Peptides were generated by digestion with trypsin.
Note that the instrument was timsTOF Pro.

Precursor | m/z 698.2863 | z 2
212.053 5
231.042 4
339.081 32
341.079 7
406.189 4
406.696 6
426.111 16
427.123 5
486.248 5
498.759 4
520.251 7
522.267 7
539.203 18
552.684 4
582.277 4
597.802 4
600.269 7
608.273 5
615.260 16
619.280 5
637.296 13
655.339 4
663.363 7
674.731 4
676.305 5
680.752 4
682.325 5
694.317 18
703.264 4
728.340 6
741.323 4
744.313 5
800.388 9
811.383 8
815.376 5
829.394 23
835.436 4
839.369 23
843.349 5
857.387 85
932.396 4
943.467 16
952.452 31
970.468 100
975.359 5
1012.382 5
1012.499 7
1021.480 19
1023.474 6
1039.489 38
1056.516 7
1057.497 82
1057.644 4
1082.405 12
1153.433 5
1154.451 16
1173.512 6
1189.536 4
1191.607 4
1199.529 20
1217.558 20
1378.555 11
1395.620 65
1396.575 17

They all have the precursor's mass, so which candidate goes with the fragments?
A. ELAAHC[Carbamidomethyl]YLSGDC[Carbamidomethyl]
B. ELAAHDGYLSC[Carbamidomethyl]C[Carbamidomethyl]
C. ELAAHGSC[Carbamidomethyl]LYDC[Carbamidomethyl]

B, i.e. ELAAHDGYLSC[Carbamidomethyl]C[Carbamidomethyl].

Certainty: very high, 99%
Identified fragments:
339.081: y2
426.111: y3
520.251: b10-H2O 2+
522.267: b5
539.203: y4
600.269: b11-H2O 2+
619.280: b6-H2O
637.296: b6
676.305: b7-H2O
694.317: b7
839.369: b8-H2O
857.387: b8
952.452: b9-H2O
970.468: b9
1039.489: b10-H2O
1057.497: b10
1082.405: y9
1153.433: y10
1199.529: b11-H2O